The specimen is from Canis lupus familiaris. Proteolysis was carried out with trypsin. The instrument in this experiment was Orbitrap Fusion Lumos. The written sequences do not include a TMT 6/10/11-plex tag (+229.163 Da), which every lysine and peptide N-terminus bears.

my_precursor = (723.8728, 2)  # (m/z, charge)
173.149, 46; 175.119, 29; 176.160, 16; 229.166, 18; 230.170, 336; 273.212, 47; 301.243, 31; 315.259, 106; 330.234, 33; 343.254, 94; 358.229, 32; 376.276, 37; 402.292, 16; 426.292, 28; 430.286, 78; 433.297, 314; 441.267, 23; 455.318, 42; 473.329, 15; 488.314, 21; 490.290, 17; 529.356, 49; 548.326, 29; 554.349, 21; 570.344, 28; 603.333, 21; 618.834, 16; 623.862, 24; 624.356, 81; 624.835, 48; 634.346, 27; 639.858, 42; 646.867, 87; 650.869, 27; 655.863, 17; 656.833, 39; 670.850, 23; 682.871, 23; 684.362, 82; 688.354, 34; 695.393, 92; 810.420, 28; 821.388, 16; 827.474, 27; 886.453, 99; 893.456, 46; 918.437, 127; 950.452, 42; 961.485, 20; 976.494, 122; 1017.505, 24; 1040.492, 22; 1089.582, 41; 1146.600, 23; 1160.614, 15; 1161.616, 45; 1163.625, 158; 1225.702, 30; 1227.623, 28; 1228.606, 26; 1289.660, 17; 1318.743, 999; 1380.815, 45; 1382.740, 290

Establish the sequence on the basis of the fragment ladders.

Precursor (2+) at m/z 723.8728: neutral mass 1445.731 Da.

y series, reading in from the C-terminus, initial value water plus a proton (19.018):
y1 376.276: +357.258 = K(+229.16)
y2 433.297: +57.021 = G
y3 548.326: +115.029 = D
y4 695.393: +147.067 = F
y5 810.420: +115.027 = D
Beyond the last y ion, up to the whole peptide (MH+): 636.32 = a gap that this step does not resolve

Starting from a proton (1.007), the b series reads from the N-terminus:
b1 343.254: +342.247 = L/I with the terminal +229.16
b2 490.290: +147.036 = M(+15.99)

The complement of y 810.420 lies 147.04 from b 490.290: M(+15.99)

Matched to LM(ox)M(ox)DFDGK, 1445.730 Da calc. Note that the steps do not separate L from I.

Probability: 0.99
Annotated peaks: {"230.17": "tag ion", "315.26": "a1", "343.25": "b1", "376.28": "y1", "426.29": "b2-CH4SO", "433.30": "y2", "490.29": "b2", "548.33": "y3", "688.35": "b4-CH4SO", "695.39": "y4", "810.42": "y5", "893.46": "y6-CH4SO", "950.45": "b6-CH4SO", "1040.49": "y7-CH4SO"}